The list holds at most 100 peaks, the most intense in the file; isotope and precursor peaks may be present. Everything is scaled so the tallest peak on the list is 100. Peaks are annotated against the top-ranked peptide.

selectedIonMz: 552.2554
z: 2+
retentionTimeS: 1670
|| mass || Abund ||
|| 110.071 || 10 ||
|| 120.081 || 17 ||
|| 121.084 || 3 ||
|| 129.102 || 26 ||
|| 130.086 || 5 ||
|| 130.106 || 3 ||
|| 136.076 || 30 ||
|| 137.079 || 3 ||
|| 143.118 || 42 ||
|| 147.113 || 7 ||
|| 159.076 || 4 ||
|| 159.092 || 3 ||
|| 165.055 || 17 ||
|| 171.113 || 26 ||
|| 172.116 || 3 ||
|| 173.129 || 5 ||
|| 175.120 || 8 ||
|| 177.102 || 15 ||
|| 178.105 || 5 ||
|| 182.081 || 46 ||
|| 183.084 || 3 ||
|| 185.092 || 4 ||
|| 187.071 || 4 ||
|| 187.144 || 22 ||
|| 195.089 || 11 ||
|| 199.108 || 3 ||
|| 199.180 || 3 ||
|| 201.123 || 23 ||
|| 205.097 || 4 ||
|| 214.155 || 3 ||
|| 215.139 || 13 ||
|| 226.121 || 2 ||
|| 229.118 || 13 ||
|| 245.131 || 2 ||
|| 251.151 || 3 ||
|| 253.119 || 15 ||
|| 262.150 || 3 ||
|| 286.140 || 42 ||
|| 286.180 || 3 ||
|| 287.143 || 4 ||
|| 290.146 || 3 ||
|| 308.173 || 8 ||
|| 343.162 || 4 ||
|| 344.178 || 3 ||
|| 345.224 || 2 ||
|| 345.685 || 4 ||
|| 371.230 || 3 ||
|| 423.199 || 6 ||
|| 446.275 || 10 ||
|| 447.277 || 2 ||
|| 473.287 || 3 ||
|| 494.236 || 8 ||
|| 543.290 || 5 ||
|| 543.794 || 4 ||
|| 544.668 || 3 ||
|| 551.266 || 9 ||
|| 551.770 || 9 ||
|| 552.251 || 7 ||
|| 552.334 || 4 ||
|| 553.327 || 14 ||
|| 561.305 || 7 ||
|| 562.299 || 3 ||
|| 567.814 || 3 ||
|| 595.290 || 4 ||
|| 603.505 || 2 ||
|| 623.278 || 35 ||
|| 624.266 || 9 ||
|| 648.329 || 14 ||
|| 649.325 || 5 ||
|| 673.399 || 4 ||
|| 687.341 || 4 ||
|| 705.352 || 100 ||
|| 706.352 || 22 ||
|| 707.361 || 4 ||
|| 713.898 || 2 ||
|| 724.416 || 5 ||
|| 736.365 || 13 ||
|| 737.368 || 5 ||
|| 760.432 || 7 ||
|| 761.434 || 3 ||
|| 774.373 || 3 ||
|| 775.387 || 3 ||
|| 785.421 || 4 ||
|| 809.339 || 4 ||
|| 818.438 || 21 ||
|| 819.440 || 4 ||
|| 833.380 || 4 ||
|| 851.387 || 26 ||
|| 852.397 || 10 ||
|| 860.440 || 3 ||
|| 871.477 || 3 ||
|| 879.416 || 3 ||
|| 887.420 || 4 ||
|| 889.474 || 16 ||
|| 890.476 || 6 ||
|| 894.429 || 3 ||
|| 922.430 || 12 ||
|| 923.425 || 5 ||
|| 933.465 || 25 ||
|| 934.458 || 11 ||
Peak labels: y1 +Y 182.081 | y2 +A 253.119 | b2 +GH 195.089 | b3 +L 308.173 | b4 +D 423.199 | b5 +A 494.236 | b6 +E 623.278 | b7 +L 736.365 | b8 +D 851.387 | b9 +A 922.430 | b8-H2O 833.380 | a6 595.290 | a9 894.429 | parent++ 552.251 | imm. H 110.071 | imm. Y 136.076 | imm. Y M+1 137.079 | y1 M+1 183.084 | b7 M+1 737.368 | b8 M+1 852.397
Leading candidate: GHLDAELDAY
Estimated confidence: confident, 99%
Other candidates: none in contention
Modified residues: none | Molecular formula: C48H70N12O18 | Calculated mass: 1102.4931 Da | Precursor mass error: +2.8 ppm | Cleavages seen: 8 of 9 | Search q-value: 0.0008 | Taxon: Homo sapiens | Order not fixed by the main ion series: G1-H2

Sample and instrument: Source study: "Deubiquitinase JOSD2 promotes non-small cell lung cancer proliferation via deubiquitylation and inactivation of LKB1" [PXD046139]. Sampled organism(s): Homo sapiens. The study asks how the deubiquitinase JOSD2 promotes non-small cell lung cancer growth, and it identifies LKB1 as a substrate whose kinase activity JOSD2 suppresses. The sample: material: cell lysate affinity pull-down. Peptides were produced with trypsin as the protease. Spectra were acquired by HCD fragmentation; the instrument was Q Exactive Plus.